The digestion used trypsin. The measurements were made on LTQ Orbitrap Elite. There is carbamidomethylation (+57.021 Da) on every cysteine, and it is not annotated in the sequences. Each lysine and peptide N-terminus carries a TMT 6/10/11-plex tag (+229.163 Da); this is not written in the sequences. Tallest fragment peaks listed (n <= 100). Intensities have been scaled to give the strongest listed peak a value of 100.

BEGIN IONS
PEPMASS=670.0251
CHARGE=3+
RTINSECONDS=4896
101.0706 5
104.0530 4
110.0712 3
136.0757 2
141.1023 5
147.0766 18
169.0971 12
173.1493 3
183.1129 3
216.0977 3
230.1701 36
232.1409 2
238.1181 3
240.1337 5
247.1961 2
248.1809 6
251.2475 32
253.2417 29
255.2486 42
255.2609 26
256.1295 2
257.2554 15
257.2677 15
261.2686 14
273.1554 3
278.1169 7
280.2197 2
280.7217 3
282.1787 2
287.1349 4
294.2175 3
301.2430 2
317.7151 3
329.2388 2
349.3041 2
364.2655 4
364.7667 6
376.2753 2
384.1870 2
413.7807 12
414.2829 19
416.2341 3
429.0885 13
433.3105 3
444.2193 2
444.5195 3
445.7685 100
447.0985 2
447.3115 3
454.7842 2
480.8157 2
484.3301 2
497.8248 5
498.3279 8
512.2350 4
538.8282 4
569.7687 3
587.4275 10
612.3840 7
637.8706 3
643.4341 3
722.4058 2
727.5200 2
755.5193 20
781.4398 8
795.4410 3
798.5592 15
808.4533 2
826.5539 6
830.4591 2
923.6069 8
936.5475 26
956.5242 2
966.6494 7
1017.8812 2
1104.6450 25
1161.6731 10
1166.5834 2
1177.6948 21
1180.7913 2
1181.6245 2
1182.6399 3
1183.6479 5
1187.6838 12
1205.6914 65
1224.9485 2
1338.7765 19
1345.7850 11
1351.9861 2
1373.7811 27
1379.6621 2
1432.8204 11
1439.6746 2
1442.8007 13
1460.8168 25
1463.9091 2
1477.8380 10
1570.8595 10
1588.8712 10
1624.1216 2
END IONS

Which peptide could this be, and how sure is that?
GEYKPATPASQAAMQ
ID confidence: very high, 99%

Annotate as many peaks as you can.
101.0706 [imm Q]; 104.0530 [imm M]; 136.0757 [imm Y]; 147.0766 [y1]; 230.1701 [intact tag]; 238.1181 [PAS-H2O internal]; 256.1295 [PAS internal]; 278.1169 [y2]; 287.1349 [ASQ internal]; 384.1870 [PASQ internal]; 416.2341 [b2]; 830.4591 [b12++]; 936.5475 [b4]; 1104.6450 [b6]; 1177.6948 [a7]; 1187.6838 [b7-H2O]; 1205.6914 [b7]; 1345.7850 [a9]; 1373.7811 [b9]; 1432.8204 [a10]; 1442.8007 [b10-H2O]; 1460.8168 [b10]; 1570.8595 [b11-H2O]; 1588.8712 [b11]

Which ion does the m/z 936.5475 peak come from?
mz=936.5475; ion=b4; description=the first 4 residues (GEYK), charge 1+

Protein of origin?
Fructose-bisphosphate aldolase (A0A3Q2EIU3), residues 342 to 356; the same sequence is also encoded elsewhere (other genes: 1).